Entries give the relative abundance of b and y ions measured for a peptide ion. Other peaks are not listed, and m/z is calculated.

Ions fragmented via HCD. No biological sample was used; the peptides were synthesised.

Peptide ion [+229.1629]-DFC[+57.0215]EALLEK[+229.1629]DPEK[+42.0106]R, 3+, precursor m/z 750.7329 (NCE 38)
571.320 | 1000 y4
840.439 | 450 b10++
175.119 | 150 y1
852.376 | 120 b5
781.339 | 100 b4
965.460 | 70 b6
953.501 | 60 y13++
492.266 | 50 b2
652.296 | 50 b3
782.926 | 50 b9++
522.306 | 30 y6++
735.430 | 30 y10++
1078.544 | 30 b7
1207.587 | 30 b8
643.369 | 20 y8++
686.347 | 20 y5
1038.540 | 20 b13++
586.827 | 10 y7++
699.911 | 10 y9++
1172.647 | 10 y7
1285.731 | 10 y8

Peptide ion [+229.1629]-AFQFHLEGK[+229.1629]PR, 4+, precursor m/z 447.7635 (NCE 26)
464.793 | 1000 y6++
533.322 | 420 y7++
408.250 | 340 y5++
355.884 | 300 y7+++
576.334 | 240 b3
430.734 | 230 b5++
723.403 | 180 b4
343.729 | 130 y4++
606.856 | 130 y8++
506.294 | 100 b9+++
404.907 | 80 y8+++
301.207 | 40 b1
487.276 | 40 b6++
496.616 | 30 y10+++
175.119 | 20 y1
272.172 | 20 y2
538.645 | 20 b10+++
551.798 | 20 b7++
670.885 | 20 y9++
744.420 | 10 y10++

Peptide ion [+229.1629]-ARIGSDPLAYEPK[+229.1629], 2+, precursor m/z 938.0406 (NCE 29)
829.473 | 1000 b6
1046.608 | 540 y7
473.328 | 520 y2
1402.753 | 100 b11
765.434 | 60 y4
602.371 | 50 y3
376.276 | 30 y1
457.308 | 30 b2
570.393 | 30 b3
701.880 | 30 b11++
836.472 | 30 y5
1110.647 | 20 b9
637.359 | 10 b10++
714.446 | 10 b5
787.941 | 10 y12++
1039.610 | 10 b8
1273.710 | 10 b10

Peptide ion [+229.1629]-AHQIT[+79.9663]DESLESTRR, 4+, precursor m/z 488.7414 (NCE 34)
489.254 | 1000 y8++
438.266 | 800 b2
283.666 | 660 b3++
546.768 | 270 y9++
175.119 | 250 y1
301.207 | 230 b1
566.325 | 210 b3
424.733 | 200 y7++
219.637 | 180 b2++
260.154 | 170 y4++
519.300 | 120 y4
166.114 | 70 y2++
340.208 | 50 b4++
324.675 | 40 y5++
381.217 | 40 y6++
488.229 | 30 b6++
648.342 | 30 y5
552.750 | 20 b7++
216.638 | 10 y3++
331.220 | 10 y2
848.458 | 10 y7

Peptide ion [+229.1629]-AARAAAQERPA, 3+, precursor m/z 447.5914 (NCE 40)
187.108 | 1000 y2
372.244 | 400 b2
671.347 | 390 y6
264.676 | 330 b3++
301.207 | 300 b1
499.783 | 300 b8++
600.310 | 300 y5
435.261 | 290 b7++
371.232 | 280 b6++
813.421 | 270 y8
742.384 | 210 y7
343.209 | 190 y3
472.251 | 130 y4
485.265 | 100 y9++
335.714 | 90 b5++
300.195 | 50 b4++
520.783 | 50 y10++

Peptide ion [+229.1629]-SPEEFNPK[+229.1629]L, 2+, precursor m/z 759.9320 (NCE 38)
586.413 | 1000 y3
317.202 | 780 b1
933.452 | 310 b6
672.340 | 260 b4
1202.662 | 240 y8
700.456 | 220 y4
694.385 | 170 b8++
819.409 | 160 b5
543.298 | 140 b3
847.524 | 130 y5
976.567 | 80 y6
489.360 | 70 y2
601.835 | 40 y8++
1105.609 | 30 y7
1030.504 | 20 b7
414.255 | 10 b2

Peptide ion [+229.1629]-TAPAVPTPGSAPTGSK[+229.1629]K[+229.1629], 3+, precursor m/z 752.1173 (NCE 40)
570.345 | 1000 b4
669.413 | 990 b5
694.419 | 710 y10++
1075.688 | 610 y6
402.255 | 600 b2
538.347 | 470 y6++
331.218 | 370 b1
1387.831 | 240 y10
867.514 | 180 b7
793.469 | 170 y12++
376.276 | 140 y1
877.587 | 130 y4
573.866 | 120 y7++
1233.757 | 100 y8
978.635 | 90 y5
1146.725 | 90 y7
617.382 | 80 y8++
1290.778 | 80 y9
1585.931 | 80 y12
439.297 | 70 y4++
744.943 | 70 y11++
499.308 | 60 b3
733.534 | 60 y2
820.566 | 60 y3
645.893 | 50 y9++
489.821 | 30 y5++
1488.879 | 30 y11
766.466 | 20 b6
843.004 | 20 y13++
927.048 | 20 y15++
1108.620 | 20 b10
1179.657 | 20 b11
410.786 | 10 y3++

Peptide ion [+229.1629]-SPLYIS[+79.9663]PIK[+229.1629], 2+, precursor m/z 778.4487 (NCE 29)
586.413 | 1000 y3
376.276 | 590 y1
317.202 | 500 b1
690.402 | 230 b4
527.339 | 130 b3
803.486 | 130 b5
620.351 | 50 y8++
753.411 | 50 y4
1180.622 | 50 b8
489.360 | 40 y2
1239.695 | 40 y8
866.495 | 30 y5
970.485 | 30 b6

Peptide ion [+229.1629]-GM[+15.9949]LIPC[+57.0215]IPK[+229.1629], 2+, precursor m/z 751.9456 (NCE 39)
473.328 | 1000 y2
843.496 | 390 y5
547.311 | 170 b3
660.395 | 140 b4
434.227 | 110 b2
287.192 | 80 b1
376.276 | 80 y1
586.413 | 70 y3
746.443 | 30 y4
917.479 | 20 b6
956.580 | 20 y6
422.252 | 10 y5++

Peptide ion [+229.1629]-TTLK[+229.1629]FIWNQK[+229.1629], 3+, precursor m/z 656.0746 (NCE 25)
581.884 | 1000 b6++
804.457 | 550 y4
674.923 | 450 b7++
618.377 | 290 y3
525.342 | 220 b5++
731.945 | 190 b8++
818.503 | 180 y9++
376.276 | 170 y1
451.807 | 170 b4++
795.974 | 160 b9++
504.334 | 130 y2
711.437 | 90 y7++
1064.609 | 80 y6
917.541 | 60 y5
331.218 | 50 b1
402.732 | 40 y4++
767.979 | 40 y8++

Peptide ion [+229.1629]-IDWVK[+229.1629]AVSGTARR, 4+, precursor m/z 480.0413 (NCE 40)
458.281 | 1000 b2
550.847 | 890 b5++
644.361 | 730 b3
175.119 | 720 y1
586.366 | 470 b6++
647.358 | 300 y6
487.295 | 270 y11+++
743.429 | 180 b4
343.254 | 170 b1
587.865 | 140 y9++
758.450 | 110 b10++
581.682 | 100 b12+++
817.464 | 100 y8
402.257 | 90 y3
635.900 | 90 b7++
525.637 | 80 y12+++
730.438 | 80 y11++
746.427 | 80 y7
787.952 | 80 y12++
560.326 | 60 y5
637.399 | 60 y10++
280.667 | 50 y5++
324.183 | 50 y6++
409.236 | 50 y8++
425.268 | 50 y10+++
373.717 | 40 y7++

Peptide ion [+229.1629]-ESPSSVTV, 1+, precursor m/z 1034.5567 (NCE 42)
359.213 | 1000 b1
446.245 | 520 b2
630.330 | 200 b4
717.362 | 170 b5
219.134 | 60 y2
543.298 | 50 b3
816.430 | 20 b6

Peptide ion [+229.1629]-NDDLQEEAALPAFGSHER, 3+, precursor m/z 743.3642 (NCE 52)
574.267 | 1000 b3
687.351 | 220 b4
459.240 | 170 b2
815.410 | 130 b5
175.119 | 110 y1
344.213 | 60 b1
944.452 | 50 b6
585.274 | 40 y5
900.432 | 40 y8
304.162 | 30 y2
732.342 | 30 y6
441.220 | 20 y3
803.379 | 20 y7
1073.495 | 20 b7
528.253 | 10 y4